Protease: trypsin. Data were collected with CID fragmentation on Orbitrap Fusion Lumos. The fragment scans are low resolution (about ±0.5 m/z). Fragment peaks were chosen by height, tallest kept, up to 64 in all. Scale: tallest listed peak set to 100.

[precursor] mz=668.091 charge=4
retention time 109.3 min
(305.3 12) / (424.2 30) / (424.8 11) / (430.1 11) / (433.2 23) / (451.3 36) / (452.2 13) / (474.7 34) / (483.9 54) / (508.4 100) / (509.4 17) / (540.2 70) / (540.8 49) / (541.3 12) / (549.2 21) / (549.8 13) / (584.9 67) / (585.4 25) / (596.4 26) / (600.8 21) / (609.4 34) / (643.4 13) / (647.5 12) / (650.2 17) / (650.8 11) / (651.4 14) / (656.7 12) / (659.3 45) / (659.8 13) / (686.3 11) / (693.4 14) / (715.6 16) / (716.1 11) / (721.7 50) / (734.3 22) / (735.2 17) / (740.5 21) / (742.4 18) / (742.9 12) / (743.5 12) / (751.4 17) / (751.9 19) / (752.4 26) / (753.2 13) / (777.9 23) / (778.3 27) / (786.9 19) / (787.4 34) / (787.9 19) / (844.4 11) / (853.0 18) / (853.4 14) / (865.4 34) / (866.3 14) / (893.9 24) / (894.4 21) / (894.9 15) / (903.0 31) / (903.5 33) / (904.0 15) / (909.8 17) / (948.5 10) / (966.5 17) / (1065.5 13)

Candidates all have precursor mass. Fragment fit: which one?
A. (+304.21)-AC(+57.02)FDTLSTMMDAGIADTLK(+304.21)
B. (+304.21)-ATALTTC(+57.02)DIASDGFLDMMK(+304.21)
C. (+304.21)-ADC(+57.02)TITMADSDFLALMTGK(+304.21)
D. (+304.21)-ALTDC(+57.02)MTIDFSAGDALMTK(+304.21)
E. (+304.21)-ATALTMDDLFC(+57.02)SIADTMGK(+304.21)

C

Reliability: firm
Fragment ions: {"305.3": "y3^2+", "451.3": "y1", "452.2": "y1 isotope", "483.9": "b6^2+", "508.4": "y2", "509.4": "y2 isotope", "609.4": "y3", "686.3": "b10^2+", "734.3": "b4-H2O or b11-H2O^2+", "740.5": "y4", "751.4": "y11^2+", "752.4": "b4", "753.2": "b4 isotope", "787.4": "y12^2+", "853.4": "y5", "865.4": "b5", "866.3": "b5 isotope", "903.0": "y14^2+", "948.5": "b6-H2O", "966.5": "b6"}